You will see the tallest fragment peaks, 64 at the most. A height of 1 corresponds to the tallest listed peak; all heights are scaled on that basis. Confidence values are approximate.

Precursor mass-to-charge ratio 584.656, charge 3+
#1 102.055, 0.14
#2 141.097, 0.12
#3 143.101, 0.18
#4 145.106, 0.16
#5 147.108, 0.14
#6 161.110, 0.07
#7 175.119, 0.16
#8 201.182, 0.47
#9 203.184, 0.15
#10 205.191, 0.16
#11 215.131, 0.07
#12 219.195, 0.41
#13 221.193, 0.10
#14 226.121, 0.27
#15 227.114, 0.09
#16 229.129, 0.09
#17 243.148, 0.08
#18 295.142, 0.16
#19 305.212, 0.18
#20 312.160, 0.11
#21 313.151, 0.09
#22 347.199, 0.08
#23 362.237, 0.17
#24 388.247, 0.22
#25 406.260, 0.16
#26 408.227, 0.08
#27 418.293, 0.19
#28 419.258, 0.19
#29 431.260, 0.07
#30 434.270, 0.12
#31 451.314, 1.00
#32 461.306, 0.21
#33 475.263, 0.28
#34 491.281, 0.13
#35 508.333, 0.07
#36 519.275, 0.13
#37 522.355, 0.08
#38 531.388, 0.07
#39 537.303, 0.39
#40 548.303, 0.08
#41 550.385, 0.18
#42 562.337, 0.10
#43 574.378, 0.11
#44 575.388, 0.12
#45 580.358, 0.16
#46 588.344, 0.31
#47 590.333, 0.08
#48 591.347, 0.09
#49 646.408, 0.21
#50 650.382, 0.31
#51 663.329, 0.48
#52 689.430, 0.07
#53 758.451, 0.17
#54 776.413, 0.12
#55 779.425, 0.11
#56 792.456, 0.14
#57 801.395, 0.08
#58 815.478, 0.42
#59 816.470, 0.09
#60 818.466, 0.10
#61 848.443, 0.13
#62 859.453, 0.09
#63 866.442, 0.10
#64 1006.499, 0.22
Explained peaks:
| m/z | ion |
|---|---|
| 175.119 | y1 |
| 347.199 | y3 |
| 475.263 | y4 |
| 588.344 | y5 |
| 758.451 | y7 |
| 815.478 | y8 |
| 406.260 | b1 |
| 537.303 | b2 |
| 650.382 | b3 |
| 779.425 | b4 |
| 229.129 | y2-NH3 |
| 848.443 | b5-H2O |
| 102.055 | imm(E) |
| 305.212 | whole tag |
Candidate: [+304.2054]-TMLESAGGLIQTAR - very high
Chemical formula: C67[13C]7H130N21[15N]O24S
Theoretical neutral mass: 1750.9554 Da
Bond coverage: 10 of 13
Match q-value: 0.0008
Species: Homo sapiens

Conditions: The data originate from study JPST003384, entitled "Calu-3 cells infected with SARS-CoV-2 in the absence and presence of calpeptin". The sample is from Homo sapiens. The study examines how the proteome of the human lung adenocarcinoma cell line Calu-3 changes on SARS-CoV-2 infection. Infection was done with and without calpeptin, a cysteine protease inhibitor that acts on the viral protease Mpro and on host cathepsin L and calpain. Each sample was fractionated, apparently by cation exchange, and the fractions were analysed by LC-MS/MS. Recorded for this sample: strain: Calu-3; material: cells. The digestion used trypsin. What were the spectra measured on? TripleTOF 5600.